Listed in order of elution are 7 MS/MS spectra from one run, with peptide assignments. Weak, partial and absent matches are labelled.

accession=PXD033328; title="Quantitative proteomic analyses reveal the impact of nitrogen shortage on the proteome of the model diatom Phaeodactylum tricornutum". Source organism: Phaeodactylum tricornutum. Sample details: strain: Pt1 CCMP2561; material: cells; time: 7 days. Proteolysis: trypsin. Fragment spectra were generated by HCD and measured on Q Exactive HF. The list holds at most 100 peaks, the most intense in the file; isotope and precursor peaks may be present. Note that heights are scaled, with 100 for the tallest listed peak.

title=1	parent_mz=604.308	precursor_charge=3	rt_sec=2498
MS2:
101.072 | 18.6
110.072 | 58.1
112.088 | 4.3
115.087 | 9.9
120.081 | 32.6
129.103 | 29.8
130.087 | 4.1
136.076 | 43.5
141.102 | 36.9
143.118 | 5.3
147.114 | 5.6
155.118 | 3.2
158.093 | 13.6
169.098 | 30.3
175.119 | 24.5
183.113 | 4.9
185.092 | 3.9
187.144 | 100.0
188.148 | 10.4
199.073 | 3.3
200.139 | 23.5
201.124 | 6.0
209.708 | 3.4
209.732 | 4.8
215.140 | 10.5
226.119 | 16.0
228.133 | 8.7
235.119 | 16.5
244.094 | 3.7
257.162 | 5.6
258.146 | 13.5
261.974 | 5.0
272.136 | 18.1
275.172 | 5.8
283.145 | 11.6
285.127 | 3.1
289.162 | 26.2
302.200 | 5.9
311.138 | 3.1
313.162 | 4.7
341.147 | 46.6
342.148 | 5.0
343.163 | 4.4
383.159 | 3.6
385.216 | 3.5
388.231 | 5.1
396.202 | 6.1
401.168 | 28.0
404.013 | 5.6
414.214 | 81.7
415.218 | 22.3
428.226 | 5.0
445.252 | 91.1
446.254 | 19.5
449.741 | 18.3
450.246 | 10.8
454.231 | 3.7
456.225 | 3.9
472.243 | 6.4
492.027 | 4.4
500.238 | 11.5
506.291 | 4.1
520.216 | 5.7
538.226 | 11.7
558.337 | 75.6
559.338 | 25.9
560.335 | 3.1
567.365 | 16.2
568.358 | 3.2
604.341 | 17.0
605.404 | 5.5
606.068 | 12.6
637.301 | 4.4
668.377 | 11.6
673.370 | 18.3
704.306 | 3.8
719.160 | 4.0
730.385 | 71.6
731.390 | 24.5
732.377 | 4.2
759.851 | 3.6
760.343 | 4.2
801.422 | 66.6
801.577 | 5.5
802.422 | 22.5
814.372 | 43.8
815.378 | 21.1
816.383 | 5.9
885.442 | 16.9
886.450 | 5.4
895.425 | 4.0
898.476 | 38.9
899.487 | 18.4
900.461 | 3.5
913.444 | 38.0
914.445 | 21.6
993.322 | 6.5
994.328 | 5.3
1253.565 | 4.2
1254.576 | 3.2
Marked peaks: 175.119: y1, 289.162: y3, 388.231: y4, 445.252: y5, 558.337: y6, 673.370: y7, 730.385: y8, 801.422: y9, 898.476: y10, 449.741: y10++, 414.214: b3, 814.372: b7, 913.444: b8, 158.093: y1-NH3, 272.136: y3-NH3, 428.226: y5-NH3, 396.202: b3-H2O, 895.425: b8-H2O, 885.442: a8, 141.102: int PA-CO, 169.098: int PA, 185.092: int PS, 226.119: int PAG, 235.119: int HP, 244.094: int AGD, 341.147: int PAGD, 343.163: int GDIG, 401.168: int PSTD, 454.231: int PAGDI, 500.238: int PSTDV, 110.072: imm(H), 112.088: imm(R-NH3), 136.076: imm(Y), 342.148: int PAGD M+1, 415.218: b3 M+1, 446.254: y5 M+1, 450.246: y10++ M+1, 559.338: y6 M+1, 731.390: y8 M+1, 802.422: y9 M+1, 815.378: b7 M+1, 816.383: b7 M+2, 886.450: a8 M+1, 899.487: y10 M+1, 914.445: b8 M+1
Proposed sequence: YLHPSTDVPAGDIGVGGR
Estimated probability: 0.99
Next best: -
Formula: C79H123N23O26
Monoisotopic mass: 1809.9010 Da
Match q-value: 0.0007
Precursor neutral mass: 1809.902 Da

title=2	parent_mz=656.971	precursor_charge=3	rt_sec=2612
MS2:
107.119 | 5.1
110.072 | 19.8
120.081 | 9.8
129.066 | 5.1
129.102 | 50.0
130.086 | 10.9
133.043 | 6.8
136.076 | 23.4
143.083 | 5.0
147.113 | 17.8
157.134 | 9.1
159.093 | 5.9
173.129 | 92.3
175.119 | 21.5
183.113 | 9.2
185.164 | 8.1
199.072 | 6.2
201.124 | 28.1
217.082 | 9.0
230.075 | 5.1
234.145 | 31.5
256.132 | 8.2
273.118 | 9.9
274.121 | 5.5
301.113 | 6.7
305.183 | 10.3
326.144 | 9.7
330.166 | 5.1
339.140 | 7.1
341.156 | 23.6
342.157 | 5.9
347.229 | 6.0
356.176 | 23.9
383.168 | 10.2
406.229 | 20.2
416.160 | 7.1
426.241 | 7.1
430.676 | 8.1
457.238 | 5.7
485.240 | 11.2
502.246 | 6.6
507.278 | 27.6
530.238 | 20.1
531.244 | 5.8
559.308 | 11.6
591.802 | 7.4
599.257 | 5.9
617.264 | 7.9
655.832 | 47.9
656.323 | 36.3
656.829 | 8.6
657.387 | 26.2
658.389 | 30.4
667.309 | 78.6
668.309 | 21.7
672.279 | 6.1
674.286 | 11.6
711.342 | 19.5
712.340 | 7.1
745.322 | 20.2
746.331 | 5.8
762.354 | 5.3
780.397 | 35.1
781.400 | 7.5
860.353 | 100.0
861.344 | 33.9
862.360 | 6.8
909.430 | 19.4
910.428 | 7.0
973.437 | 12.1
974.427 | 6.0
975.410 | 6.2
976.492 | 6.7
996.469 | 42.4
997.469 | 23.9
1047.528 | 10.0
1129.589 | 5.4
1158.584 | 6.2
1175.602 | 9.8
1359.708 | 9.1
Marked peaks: 147.113: y1, 234.145: y2, 305.183: y3, 406.229: y4, 507.278: y5, 667.309: y6, 780.397: y7, 909.430: y8, 996.469: y9, 326.144: b3, 383.168: b4, 530.238: b5, 617.264: b6, 674.286: b7, 745.322: b8, 860.353: b9, 430.676: b9++, 973.437: b10, 129.102: y1-H2O, 130.086: y1-NH3, 711.342: y14-H2O++, 599.257: b6-H2O, 129.066: int GA, 173.129: int IS-CO, 183.113: int IS-H2O, 199.072: int SE-H2O, 201.124: int IS, 217.082: int SE, 274.121: int IC(+57.02), 330.166: int ISE, 342.157: int HGF, 110.072: imm(H), 120.081: imm(F), 133.043: imm(C(cam)), 531.244: b5 M+1, 668.309: y6 M+1, 746.331: b8 M+1, 781.400: y7 M+1, 910.428: y8 M+1, 997.469: y9 M+1
Proposed sequence: STHGFSGADISEIC(+57.02)TTASK
Estimated probability: 0.99
Next best: -
Formula: C81H129N23O32S
Monoisotopic mass: 1967.8895 Da
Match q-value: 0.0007
Precursor neutral mass: 1967.891 Da

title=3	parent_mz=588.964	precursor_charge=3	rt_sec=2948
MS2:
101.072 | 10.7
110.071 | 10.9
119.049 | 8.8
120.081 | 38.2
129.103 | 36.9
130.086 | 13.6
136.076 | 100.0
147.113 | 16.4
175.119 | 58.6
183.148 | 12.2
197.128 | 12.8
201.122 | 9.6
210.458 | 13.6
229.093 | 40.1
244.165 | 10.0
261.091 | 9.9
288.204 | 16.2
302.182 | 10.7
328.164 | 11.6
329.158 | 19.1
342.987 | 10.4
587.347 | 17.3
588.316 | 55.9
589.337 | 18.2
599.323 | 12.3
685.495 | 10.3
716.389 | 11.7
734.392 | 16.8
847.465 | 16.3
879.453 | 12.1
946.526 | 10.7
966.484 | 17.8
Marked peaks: 175.119: y1, 288.204: y2, 587.347: y5, 716.389: y6, 879.453: y7, 136.076: imm(Y)
Proposed sequence: ASVPSGASTGAYEAVELR
Estimated probability: 0.90
Next best: -
Formula: C75H121N21O28
Monoisotopic mass: 1763.8690 Da
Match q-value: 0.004
Precursor neutral mass: 1763.870 Da

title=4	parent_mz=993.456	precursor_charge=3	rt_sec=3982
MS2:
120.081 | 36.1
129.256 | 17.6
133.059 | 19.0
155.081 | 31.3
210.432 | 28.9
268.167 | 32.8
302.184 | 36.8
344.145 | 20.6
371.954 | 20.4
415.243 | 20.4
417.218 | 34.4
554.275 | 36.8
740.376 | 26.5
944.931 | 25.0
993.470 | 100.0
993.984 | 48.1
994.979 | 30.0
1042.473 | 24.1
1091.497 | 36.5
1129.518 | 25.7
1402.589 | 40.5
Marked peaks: 417.218: y4, 554.275: y5, 740.376: y7, 1042.473: y10, 1129.518: y11, 1402.589: y14, 1091.497: b10, 155.081: int PG, 344.145: int DEV, 120.081: imm(F)
Proposed sequence: DGNFSKDEVVPGLFASGESAC(+57.02)ASVHGANR
Estimated probability: 0.90
Next best: -
Formula: C125H192N38O45S
Monoisotopic mass: 2977.3624 Da
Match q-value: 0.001
Precursor neutral mass: 2977.346 Da

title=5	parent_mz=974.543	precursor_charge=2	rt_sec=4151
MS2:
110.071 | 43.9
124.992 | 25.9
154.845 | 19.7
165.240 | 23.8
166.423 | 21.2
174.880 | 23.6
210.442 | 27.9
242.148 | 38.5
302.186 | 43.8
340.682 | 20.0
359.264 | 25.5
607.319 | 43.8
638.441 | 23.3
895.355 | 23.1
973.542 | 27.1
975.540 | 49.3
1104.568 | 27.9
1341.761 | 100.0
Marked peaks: 359.264: y3, 1341.761: y13, 242.148: b2, 607.319: b5, 1104.568: b10, 110.071: imm(H)
Proposed sequence: LQVEHPVTEAITGVDLVK
Estimated probability: 0.60
Next best: -
Precursor neutral mass: 1947.071 Da

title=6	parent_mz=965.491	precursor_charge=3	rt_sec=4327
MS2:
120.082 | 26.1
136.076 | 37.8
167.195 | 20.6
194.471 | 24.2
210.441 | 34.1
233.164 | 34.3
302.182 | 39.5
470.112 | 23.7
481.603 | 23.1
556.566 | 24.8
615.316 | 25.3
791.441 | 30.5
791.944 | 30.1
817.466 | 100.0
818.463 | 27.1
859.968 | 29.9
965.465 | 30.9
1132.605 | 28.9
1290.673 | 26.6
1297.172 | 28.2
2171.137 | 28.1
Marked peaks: 817.466: y7, 1132.605: y10, 1290.673: y12, 615.316: b7, 136.076: imm(Y), 818.463: y7 M+1
Proposed sequence: KESAGAALDAYQAASGIASSDLPPTHPIR
Estimated probability: 0.60
Next best: -
Precursor neutral mass: 2893.451 Da

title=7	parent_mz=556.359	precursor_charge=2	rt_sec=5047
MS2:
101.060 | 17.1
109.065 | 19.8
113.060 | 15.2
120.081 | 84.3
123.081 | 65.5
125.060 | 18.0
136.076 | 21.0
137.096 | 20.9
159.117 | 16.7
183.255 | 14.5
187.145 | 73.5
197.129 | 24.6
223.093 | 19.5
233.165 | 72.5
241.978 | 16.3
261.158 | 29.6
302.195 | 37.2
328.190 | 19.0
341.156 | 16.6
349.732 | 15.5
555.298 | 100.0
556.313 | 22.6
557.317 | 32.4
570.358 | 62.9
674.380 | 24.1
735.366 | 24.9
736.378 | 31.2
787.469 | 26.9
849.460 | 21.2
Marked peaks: 261.158: y2, 570.358: y5, 197.129: b2-H2O, 187.145: a2
Proposed sequence: ITLTLPVLNK
Estimated probability: 0.60
Next best: -
Precursor neutral mass: 1110.703 Da